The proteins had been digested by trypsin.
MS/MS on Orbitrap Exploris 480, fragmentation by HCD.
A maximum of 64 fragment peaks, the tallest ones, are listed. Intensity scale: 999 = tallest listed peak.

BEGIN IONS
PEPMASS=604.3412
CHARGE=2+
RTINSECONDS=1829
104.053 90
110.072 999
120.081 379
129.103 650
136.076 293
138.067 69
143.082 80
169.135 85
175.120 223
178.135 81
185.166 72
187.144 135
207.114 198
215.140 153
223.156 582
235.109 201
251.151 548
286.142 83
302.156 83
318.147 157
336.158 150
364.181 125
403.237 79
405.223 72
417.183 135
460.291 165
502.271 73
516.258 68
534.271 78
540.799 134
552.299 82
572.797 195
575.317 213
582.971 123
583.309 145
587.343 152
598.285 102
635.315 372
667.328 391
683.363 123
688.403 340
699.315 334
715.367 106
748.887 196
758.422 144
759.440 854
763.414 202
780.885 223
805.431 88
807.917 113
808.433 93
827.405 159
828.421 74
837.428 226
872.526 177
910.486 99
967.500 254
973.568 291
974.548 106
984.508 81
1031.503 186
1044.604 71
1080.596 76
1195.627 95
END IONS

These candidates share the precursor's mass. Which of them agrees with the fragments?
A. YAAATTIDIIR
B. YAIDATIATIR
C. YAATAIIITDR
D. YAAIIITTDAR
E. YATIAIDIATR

Option E. Matched b and y ions: 4 for A, 6 for B, 4 for C, 4 for D and 10 for E.

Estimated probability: 99%
Ion assignments:
immonium Y 136.076
y1 175.120
a2 207.114
b2 235.109
b3-H2O 318.147
b3 336.158
y4 460.291
b5-H2O 502.271
y5 575.317
y6 688.403
y7 759.440
y8 872.526
y9 973.568
y10 1044.604
Probable second peptide in the scan: HLMGIDLGFKTEM[Oxidation]FR, charge 3, m/z 604.31; its peaks: b2 251.151, b5 552.299, b6 667.328, y5 699.315, b8 837.428, b9 984.508, y8 1031.503